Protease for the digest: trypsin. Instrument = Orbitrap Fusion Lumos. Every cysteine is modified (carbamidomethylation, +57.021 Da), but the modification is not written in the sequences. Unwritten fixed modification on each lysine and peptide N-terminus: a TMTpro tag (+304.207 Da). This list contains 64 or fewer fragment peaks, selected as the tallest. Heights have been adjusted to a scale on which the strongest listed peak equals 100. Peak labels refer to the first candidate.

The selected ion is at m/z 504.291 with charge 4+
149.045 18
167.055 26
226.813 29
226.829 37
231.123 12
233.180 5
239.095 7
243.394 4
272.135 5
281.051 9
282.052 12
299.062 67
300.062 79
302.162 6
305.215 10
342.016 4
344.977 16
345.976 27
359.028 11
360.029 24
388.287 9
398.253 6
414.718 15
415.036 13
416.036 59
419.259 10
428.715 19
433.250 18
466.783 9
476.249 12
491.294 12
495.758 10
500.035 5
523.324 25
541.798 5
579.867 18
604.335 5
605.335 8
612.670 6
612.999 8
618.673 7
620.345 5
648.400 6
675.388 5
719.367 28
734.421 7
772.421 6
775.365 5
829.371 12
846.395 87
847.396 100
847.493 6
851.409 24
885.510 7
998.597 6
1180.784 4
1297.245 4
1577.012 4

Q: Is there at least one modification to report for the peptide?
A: No reportable modification.

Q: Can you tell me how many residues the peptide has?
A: 12 residues.

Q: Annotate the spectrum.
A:
719.367: b4+
523.324: y6++
428.715: b5++
579.867: y7++
476.249: b6-H2O++
305.215: whole tag
419.259: b1+
466.783: y5++
734.421: y10++
648.400: y8++
398.253: y4++
604.335: b3+
541.798: b7++
500.035: parent-NH3++++

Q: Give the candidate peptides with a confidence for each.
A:
1) NQGDHLLHSTRK [confident, 99%]

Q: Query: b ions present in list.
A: b1, b3, b4, b5 and b7.

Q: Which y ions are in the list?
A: y4, y5, y6, y7, y8 and y10.

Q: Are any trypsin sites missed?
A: 1 missed: after R11.